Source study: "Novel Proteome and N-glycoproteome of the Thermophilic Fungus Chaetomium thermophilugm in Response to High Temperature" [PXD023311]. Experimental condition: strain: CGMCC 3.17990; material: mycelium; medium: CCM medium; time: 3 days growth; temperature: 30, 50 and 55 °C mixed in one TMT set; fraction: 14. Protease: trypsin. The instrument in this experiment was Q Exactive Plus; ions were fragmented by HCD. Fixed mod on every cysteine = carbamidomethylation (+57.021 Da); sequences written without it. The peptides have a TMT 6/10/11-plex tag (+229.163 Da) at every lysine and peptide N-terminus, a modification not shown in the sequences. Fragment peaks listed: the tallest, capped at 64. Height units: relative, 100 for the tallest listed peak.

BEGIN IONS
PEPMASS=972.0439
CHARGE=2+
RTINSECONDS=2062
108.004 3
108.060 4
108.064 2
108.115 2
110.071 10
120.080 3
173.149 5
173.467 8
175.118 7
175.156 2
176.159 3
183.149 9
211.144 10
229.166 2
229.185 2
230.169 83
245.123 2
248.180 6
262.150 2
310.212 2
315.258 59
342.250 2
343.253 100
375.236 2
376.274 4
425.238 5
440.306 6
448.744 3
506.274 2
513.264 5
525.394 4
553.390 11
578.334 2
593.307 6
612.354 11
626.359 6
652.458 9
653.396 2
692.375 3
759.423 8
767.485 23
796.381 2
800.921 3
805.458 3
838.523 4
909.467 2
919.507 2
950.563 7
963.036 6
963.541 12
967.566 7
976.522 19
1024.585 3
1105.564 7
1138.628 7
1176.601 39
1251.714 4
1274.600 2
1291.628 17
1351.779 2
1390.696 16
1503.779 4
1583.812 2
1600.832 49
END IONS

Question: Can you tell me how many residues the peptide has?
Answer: The peptide has 16 residues.

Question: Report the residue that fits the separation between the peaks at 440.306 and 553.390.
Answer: The gap comes to 113.084. The residue that fits is leucine or isoleucine (L/I), residue mass 113.084.

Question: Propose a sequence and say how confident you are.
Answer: LPIVDAEGNLVSMISR, probability 0.99

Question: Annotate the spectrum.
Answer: b1 343.253 | cleaved tag 230.169 | a1 315.258 | y15 1600.832 | y11 1176.601 | b5 767.485 | y9 976.522 | y12 1291.628 | y13 1390.696 | precursor-H2O(2+) 13C 963.541 | b3 553.390 | int. PI 211.144 | int. PI-CO 183.149 | b4 652.458 | b9 1138.628 | y10 1105.564 | y1 175.118 | b7 967.566 | y5 593.307 | precursor-H2O(2+) 963.036 | b2 440.306 | int. PIVD 425.238 | b10 1251.714 | a3 525.394 | y14 1503.779 | b6 838.523 | y15(2+) 800.921 | y6 692.375 | y7 805.458 | b8 1024.585 | y4 506.274 | int. PIV 310.212 | y2-NH3 245.123 | y12-NH3 1274.600 | y2 262.150 | y8 919.507 | y3 375.236 | y15-NH3 1583.812

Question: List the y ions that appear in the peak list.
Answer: y1, y2, y3, y4, y5, y6, y7, y8, y9, y10, y11, y12, y13, y14 and y15.

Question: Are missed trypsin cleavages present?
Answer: None present.

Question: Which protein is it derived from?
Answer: Inosine-5'-monophosphate dehydrogenase (CTHT_0060430, G0SF13, Chaetomium thermophilum), residues 224 to 239.

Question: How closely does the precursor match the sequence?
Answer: Since the calculated m/z is 972.0453, the error works out to -1.4 ppm.